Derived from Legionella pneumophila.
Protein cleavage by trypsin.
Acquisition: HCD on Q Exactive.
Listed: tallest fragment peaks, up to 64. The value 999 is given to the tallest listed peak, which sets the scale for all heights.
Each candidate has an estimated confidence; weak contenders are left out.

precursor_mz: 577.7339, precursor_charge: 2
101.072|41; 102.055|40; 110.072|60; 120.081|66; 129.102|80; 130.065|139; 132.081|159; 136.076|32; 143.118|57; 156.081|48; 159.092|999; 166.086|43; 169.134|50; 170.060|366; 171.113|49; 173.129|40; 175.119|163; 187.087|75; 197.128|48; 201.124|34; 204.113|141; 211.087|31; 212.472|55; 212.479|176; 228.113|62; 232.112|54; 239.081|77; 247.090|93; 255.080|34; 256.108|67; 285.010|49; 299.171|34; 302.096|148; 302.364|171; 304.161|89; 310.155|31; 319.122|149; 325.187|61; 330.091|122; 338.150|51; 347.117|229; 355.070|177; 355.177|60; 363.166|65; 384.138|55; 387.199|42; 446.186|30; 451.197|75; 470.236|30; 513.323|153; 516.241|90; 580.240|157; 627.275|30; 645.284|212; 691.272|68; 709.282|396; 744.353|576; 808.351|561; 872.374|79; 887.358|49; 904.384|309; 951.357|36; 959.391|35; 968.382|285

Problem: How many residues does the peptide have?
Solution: A total of 8 residues.

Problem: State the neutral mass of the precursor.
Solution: With 1.00728 as the proton mass, (m/z − 1.00728) × 2 = 1153.453 Da.

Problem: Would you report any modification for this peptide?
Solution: Yes, it bears carbamidomethylation on C2 and oxidation on M6.

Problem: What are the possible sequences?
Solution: {"WC[Carbamidomethyl]VEEM[Oxidation]ER": "confident"}

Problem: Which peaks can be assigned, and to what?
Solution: imm(E) at 102.055, imm(W) at 159.092, y1 at 175.119, y2 at 304.161, a2 at 319.122, b2 at 347.117, y3-CH4SO at 387.199, b3 at 446.186, y3 at 451.197, y4-CH4SO at 516.241, y4 at 580.240, y5-CH4SO at 645.284, y5-H2O at 691.272, y5 at 709.282, y6-CH4SO at 744.353, y6 at 808.351, y7-CH4SO at 904.384, y7-NH3 at 951.357, y7 at 968.382